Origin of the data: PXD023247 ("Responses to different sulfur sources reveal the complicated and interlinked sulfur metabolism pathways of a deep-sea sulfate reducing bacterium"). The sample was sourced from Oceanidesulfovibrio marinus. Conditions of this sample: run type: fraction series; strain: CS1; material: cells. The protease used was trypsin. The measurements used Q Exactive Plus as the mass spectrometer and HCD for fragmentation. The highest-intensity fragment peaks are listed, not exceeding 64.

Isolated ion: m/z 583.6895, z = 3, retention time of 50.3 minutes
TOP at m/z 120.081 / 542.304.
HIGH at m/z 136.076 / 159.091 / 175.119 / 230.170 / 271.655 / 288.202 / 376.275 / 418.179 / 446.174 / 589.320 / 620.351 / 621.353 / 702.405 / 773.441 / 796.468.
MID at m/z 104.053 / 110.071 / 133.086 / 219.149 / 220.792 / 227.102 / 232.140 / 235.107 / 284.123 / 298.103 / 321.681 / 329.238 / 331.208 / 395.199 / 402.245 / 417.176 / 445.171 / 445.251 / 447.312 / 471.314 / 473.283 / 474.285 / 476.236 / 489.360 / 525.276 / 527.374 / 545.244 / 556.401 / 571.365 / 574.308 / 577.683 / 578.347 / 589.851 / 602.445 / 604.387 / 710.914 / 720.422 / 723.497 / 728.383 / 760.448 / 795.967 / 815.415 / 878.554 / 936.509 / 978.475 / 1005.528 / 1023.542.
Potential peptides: no confident match